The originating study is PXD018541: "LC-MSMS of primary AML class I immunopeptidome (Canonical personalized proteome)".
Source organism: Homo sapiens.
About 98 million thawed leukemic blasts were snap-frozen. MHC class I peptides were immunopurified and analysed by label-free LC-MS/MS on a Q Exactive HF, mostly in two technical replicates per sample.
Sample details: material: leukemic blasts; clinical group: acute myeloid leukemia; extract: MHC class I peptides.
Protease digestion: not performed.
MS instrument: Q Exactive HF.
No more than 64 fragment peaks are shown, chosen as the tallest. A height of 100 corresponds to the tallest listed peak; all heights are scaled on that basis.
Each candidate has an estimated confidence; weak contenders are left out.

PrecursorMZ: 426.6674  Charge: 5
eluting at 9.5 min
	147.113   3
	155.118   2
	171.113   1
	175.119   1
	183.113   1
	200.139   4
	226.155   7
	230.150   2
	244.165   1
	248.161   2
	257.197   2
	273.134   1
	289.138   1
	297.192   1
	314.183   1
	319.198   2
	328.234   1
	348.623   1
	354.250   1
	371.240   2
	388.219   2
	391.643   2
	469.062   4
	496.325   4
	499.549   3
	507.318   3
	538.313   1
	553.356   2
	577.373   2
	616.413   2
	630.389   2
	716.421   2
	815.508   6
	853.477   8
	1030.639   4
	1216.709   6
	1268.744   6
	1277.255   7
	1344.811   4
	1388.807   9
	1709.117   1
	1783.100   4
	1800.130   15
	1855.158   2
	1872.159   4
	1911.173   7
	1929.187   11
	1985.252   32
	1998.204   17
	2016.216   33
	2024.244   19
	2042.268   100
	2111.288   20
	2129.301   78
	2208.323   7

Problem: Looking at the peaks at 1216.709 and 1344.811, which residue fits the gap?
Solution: The observed gap, 128.102, agrees with the residue mass of lysine (K), 128.095.

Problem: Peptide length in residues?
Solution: It contains 19 residues.

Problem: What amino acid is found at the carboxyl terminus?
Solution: Leucine or isoleucine, i.e. L/I.

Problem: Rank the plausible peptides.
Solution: SGGKAKKKKWSKGKVRDKL
How sure: almost certain, 99%

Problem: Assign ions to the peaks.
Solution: 2042.268: y18, 2129.301: parent, 1985.252: y17, 2024.244: y18-H2O, 1998.204: b18, 1800.130: y15, 1216.709: y10, 815.508: y7, 1783.100: y15-NH3, 1344.811: y11, 200.139: internal-KA, 1030.639: y9, 257.197: internal-KK, 630.389: y5, 328.234: internal-KAK, 314.183: internal-GGKA

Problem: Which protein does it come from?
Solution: Small ribosomal subunit protein eS25 (RPS25, P62851), residues 26 to 44.